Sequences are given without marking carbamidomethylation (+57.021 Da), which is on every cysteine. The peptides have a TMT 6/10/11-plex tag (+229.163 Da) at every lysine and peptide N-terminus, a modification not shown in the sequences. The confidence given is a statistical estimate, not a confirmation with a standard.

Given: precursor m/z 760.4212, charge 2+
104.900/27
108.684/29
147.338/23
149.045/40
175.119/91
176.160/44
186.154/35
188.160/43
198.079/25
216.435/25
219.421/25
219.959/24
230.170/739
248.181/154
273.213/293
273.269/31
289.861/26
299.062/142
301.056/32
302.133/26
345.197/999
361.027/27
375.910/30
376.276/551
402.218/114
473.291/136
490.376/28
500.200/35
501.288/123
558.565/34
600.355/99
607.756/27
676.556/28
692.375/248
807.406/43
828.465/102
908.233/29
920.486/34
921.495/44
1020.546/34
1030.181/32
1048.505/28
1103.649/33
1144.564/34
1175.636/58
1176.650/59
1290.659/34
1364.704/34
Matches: {"N[Deamidated]GVVLDSNDK": "99%"}
Chemical formula: C59[13C]8H112N14[15N]2O23
Precursor error: -1.1 ppm
Matched intensity: 67%
Cleavages seen: 7 of 9
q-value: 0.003
Source protein: Titin (Ttn, A2ASS6)
Protein positions: 2749-2758
Observed mass: 1518.828 Da
Peak assignments: 345.197 b1; 230.170 cleaved tag; 376.276 y1; 692.375 y4; 473.291 a3; 501.288 b3; 402.218 b2; 828.465 b6; 600.355 b4; 1176.650 y9 isotope; 1175.636 y9; 807.406 y5; 920.486 y6; 1144.564 b9

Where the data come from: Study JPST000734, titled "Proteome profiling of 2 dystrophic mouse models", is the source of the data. The sample was obtained from Mus musculus. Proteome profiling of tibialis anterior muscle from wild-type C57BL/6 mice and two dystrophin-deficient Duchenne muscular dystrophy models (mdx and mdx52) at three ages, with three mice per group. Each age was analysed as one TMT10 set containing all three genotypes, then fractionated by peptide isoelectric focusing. Conditions of this sample: strain: C57BL/6 background; material: tibialis anterior muscle; health: mixed: healthy and Duchenne muscular dystrophy models; time: 16 weeks of age; multiplexed genotypes: wild type, mdx, mdx52 (3 mice each); fraction: IEF fraction 02. The digestion used trypsin. For these measurements the instrument was Q Exactive and fragmentation was done by HCD.